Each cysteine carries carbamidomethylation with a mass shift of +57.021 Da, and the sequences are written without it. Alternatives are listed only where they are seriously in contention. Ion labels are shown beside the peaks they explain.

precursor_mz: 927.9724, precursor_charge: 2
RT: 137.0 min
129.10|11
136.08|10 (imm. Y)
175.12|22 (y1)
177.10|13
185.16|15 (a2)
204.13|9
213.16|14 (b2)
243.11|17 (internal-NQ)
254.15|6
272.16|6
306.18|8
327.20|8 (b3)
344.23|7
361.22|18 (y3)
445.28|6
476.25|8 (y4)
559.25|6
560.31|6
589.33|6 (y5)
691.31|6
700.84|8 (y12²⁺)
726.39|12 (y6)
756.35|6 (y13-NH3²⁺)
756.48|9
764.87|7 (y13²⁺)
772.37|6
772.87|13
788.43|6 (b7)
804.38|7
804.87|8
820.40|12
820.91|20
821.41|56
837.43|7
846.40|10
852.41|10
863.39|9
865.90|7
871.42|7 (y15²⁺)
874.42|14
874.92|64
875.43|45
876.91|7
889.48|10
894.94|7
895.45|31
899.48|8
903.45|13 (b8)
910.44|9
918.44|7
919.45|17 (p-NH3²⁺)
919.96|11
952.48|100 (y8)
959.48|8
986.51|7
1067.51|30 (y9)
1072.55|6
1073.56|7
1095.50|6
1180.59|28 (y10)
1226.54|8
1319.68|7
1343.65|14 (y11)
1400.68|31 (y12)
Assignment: LVNQGYLDPEHLDSVR (confidence 0.99)
Calculated monoisotopic mass: 1853.9272 Da; Backbone bonds with an ion: 13 of 15; Measured neutral mass: 1853.930 Da

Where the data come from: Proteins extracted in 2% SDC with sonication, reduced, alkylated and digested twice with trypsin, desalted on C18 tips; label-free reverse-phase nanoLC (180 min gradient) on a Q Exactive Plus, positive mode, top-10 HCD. Experimental condition: organism: Synechococcus; treatment: cyanophage infection. Digest: trypsin. Dissociation method: HCD.